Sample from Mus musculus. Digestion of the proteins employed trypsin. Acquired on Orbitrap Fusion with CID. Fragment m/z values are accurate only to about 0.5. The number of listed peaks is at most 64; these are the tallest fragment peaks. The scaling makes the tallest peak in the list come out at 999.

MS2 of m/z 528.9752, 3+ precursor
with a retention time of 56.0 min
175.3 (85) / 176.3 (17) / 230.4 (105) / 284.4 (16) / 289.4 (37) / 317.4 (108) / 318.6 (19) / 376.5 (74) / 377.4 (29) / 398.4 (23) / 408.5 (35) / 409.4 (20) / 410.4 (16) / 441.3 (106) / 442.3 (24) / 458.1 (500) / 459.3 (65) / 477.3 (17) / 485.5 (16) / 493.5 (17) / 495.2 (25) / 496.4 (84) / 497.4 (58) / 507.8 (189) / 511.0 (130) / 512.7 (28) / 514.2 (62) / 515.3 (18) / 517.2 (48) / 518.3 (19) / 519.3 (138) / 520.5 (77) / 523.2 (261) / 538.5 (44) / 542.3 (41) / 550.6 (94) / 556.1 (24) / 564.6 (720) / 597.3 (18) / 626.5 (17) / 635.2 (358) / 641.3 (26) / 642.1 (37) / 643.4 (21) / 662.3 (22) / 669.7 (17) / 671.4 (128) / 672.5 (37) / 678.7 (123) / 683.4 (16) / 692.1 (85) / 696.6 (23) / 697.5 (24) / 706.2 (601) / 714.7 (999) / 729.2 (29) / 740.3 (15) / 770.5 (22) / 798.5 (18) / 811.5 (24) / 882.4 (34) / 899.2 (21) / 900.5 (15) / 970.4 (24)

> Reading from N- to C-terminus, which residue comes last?
Arginine, written R.

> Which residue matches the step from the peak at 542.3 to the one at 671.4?
A gap of 129.1 fits glutamate (E), residue mass 129.0.

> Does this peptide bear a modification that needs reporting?
Yes, as follows: a TMT 6/10/11-plex tag on the N-terminus and a TMT 6/10/11-plex tag on K6.

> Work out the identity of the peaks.
175.3 → y1
289.4 → a1
317.4 → b1
408.5 → y5^2+
441.3 → y4-17
442.3 → y4-17 iso1
458.1 → y6^2+ or y4
523.2 → parent-18^3+
542.3 → b3
564.6 → b6^2+
635.2 → y9^2+
671.4 → b4
672.5 → b4 iso1
706.2 → b9^2+
770.5 → b5

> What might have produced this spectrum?
(+229.16)-SPQEVK(+229.16)PGER - 0.99

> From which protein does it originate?
Disintegrin and metalloproteinase domain-containing protein 17 (Adam17, Q9Z0F8), residues 287 to 296.